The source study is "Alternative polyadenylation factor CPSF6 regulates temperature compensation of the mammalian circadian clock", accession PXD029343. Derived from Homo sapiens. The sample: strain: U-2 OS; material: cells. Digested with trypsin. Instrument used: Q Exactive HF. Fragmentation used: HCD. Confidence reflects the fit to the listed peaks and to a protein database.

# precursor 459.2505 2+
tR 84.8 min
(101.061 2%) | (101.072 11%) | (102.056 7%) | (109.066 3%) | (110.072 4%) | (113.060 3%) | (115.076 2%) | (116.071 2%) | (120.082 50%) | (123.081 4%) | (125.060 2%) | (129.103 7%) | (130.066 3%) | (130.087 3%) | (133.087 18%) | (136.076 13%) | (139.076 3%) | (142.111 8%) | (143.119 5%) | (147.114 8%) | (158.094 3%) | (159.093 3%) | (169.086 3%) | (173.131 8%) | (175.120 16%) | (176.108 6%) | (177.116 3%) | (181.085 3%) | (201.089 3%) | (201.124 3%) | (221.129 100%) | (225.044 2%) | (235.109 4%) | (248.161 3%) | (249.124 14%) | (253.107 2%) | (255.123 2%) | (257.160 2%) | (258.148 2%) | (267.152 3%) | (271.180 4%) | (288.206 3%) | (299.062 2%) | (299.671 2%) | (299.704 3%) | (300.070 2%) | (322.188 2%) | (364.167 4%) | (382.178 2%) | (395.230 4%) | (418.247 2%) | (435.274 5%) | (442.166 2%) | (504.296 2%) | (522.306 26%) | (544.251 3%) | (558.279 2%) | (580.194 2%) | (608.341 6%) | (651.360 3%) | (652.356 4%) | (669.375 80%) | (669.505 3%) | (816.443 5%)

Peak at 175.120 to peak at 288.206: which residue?
The difference is 113.086, which corresponds to leucine or isoleucine (L/I), residue mass 113.084.

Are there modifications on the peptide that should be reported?
No, there is none to report.

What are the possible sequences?
TFFSFLR, 99%

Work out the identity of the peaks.
immonium F at 120.08 | y1-NH3 at 158.09 | y1 at 175.12 | a2 at 221.13 | internal FS at 235.11 | b2 at 249.12 | y2-NH3 at 271.18 | y2 at 288.21 | internal FFS-H2O at 364.17 | internal FFS at 382.18 | y3-NH3 at 418.25 | y3 at 435.27 | y4-H2O at 504.30 | y4 at 522.31 | y5-H2O at 651.36 | y5 at 669.38 | y6 at 816.44

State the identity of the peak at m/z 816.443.
m/z 816.443 is due to y6, that is, the last 6 residues (FFSFLR), charge 1+.

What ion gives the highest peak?
The ion a2 accounts for m/z 221.129: the first 2 residues (TF), charge 1+, minus CO.